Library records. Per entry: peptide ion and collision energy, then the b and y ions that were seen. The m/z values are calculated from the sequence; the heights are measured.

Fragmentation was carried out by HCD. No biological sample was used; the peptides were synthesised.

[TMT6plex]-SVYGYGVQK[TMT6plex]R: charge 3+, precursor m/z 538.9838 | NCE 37
175.119 44 y1
317.202 23 b1
408.766 5 y5²⁺
416.271 39 b2
490.298 4 y6²⁺
518.809 14 y7²⁺
579.334 31 b3
600.340 40 y8²⁺
636.355 100 b4
649.875 33 y9²⁺
660.435 11 y3
720.916 54 b9²⁺
799.419 16 b5
816.525 16 y5
856.440 85 b6
955.509 18 b7
979.589 11 y6
1036.610 30 y7
1083.567 13 b8
1199.673 25 y8
1298.742 6 y9

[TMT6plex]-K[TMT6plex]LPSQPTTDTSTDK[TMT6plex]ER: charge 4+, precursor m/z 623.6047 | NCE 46
175.119 85 y1
294.218 100 b1²⁺
304.162 9 y2
331.213 65 y3²⁺
350.760 76 b2²⁺
388.727 7 y4²⁺
399.286 12 b3²⁺
439.251 4 y5²⁺
442.802 65 b4²⁺
482.767 7 y6²⁺
506.831 72 b5²⁺
533.291 57 y7²⁺
555.358 3 b6²⁺
587.428 69 b1
590.804 6 y8²⁺
605.882 8 b7²⁺
641.328 8 y9²⁺
656.405 3 b8²⁺
661.419 34 y3
691.852 9 y10²⁺
700.512 27 b2
713.919 10 b9²⁺
740.378 21 y11²⁺
773.100 1 b15³⁺
776.446 5 y4
797.565 1 b3
877.494 6 y5
884.597 9 b4
896.450 3 y14²⁺
964.526 7 y6
1012.656 10 b5
1065.574 17 y7
1180.601 6 y8
1281.648 8 y9
1382.696 5 y10
1479.749 10 y11

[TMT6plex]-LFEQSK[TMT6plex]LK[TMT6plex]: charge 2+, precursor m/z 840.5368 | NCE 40
343.254 100 b1
376.276 69 y1
467.328 7 y4²⁺
489.360 41 y2
490.323 45 b2
531.358 11 y5²⁺
595.879 4 y6²⁺
596.361 17 b6²⁺
619.365 49 b3
669.413 19 y7²⁺
747.424 43 b4
834.456 23 b5
846.618 16 y3
933.650 38 y4
1061.708 20 y5
1190.751 27 y6
1191.714 35 b6
1304.798 14 b7
1337.819 49 y7

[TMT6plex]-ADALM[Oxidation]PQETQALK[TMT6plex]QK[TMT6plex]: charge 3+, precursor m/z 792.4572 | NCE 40
301.207 19 b1
376.276 33 y1
416.234 91 b2
431.300 7 y3²⁺
487.271 74 b3
487.842 8 y4²⁺
504.334 31 y2
523.360 11 y5²⁺
587.390 10 y6²⁺
600.355 100 b4
637.913 14 y7²⁺
702.435 6 y8²⁺
747.391 29 b5
766.464 4 y9²⁺
814.990 30 y10²⁺
861.592 24 y3
972.502 1 b7
974.676 18 y4
1045.713 21 y5
1173.772 8 y6
1274.820 10 y7
1403.862 5 y8
1531.921 2 y9
1628.974 7 y10

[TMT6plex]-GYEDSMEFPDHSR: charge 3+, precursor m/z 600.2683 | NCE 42
175.119 32 y1
200.109 4 y3²⁺
257.622 2 y4²⁺
262.151 11 y2
287.192 12 b1
306.148 14 y5²⁺
399.210 73 y3
450.255 23 b2
514.237 17 y4
579.298 23 b3
611.290 50 y5
694.325 100 b4
758.358 13 y6
781.357 60 b5
887.401 6 y7
912.397 16 b6
1041.440 9 b7

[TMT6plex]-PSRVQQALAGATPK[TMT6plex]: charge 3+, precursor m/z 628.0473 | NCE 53
237.168 10 y2²⁺
285.682 20 b3²⁺
376.276 89 y1
399.245 19 b5²⁺
414.255 28 b2
463.274 36 b6²⁺
473.328 100 y2
498.793 28 b7²⁺
555.335 30 b8²⁺
570.356 11 b3
619.364 5 b10²⁺
669.424 16 b4
797.483 15 b5
925.542 9 b6
996.579 6 b7

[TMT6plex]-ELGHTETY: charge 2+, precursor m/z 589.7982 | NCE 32
182.081 31 y1
283.129 32 y2
333.692 94 b4²⁺
359.213 17 b1
384.216 89 b5²⁺
448.737 78 b6²⁺
472.297 16 b2
499.261 45 b7²⁺
529.318 100 b3
666.377 70 b4
767.425 18 b5
896.468 13 b6

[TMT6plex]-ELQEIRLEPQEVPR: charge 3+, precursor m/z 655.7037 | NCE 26
175.119 4 y1
272.172 5 y2
359.213 4 b1
363.201 4 y6²⁺
371.240 16 y3
472.297 2 b2
499.795 7 b6²⁺
556.337 2 b7²⁺
600.355 4 b3
618.857 100 y10²⁺
620.859 29 b8²⁺
725.394 22 y6
729.398 44 b4
733.414 4 b10²⁺
747.407 2 y12²⁺
797.936 32 b11²⁺
803.949 5 y13²⁺
842.482 2 b5
847.470 16 b12²⁺
854.437 2 y7
895.996 2 b13²⁺
967.521 4 y8

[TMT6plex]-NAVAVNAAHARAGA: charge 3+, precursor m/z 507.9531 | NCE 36
291.659 12 y6²⁺
327.178 8 y7²⁺
344.213 6 b1
362.696 4 y8²⁺
415.250 40 b2
419.718 3 y9²⁺
445.252 11 y5
514.319 48 b3
582.311 37 y6
585.356 100 b4
653.348 28 y7
684.424 22 b5
724.385 17 y8
798.467 9 b6
838.428 26 y9
869.504 3 b7
937.496 3 y10
940.541 1 b8
1008.533 1 y11

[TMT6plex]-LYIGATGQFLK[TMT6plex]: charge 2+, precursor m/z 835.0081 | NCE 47
343.254 100 b1
376.276 30 y1
489.360 10 y2
506.318 43 b2
619.402 9 b3
636.428 5 y3
676.423 12 b4
747.460 7 b5
821.508 2 y5
848.508 2 b6
905.529 2 b7
922.556 3 y6
1033.588 2 b8
1050.615 1 y8

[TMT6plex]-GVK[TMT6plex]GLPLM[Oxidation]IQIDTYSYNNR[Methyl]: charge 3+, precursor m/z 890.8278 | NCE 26
303.178 2 y2
372.263 4 b3²⁺
386.260 4 b2
417.220 5 y3
457.315 57 b5²⁺
505.842 6 b6²⁺
562.384 37 b7²⁺
580.284 6 y4
635.901 76 b8²⁺
644.302 5 y10²⁺
667.316 23 y5
692.444 67 b9²⁺
700.844 3 y11²⁺
756.473 100 b10²⁺
774.362 3 y12²⁺
800.539 3 b4
813.015 68 b11²⁺
830.379 21 y6
870.528 56 b12²⁺
879.430 30 y14²⁺
913.624 27 b5
921.052 21 b13²⁺
931.427 37 y7
1002.584 9 b14²⁺
1046.100 6 b15²⁺
1046.454 55 y8
1123.760 3 b7
1159.538 40 y9
1287.596 26 y10
1400.680 13 y11
1547.716 5 y12
1757.853 8 y14

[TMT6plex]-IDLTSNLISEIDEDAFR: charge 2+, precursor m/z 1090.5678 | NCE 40
175.119 37 y1
322.187 7 y2
343.254 24 b1
393.224 87 y3
458.281 100 b2
508.251 20 y4
571.365 22 b3
637.294 64 y5
672.413 19 b4
752.321 7 y6
759.445 13 b5
865.405 14 y7
873.488 46 b6
986.572 32 b7
994.448 4 y8
1081.480 16 y9
1099.656 13 b8
1186.688 4 b9
1194.564 11 y10
1307.648 9 y11
1315.731 4 b10
1421.691 6 y12
1428.815 1 b11
1508.723 12 y13
1543.842 3 b12
1609.770 11 y14
1722.854 15 y15
1787.911 2 b14
1837.881 9 y16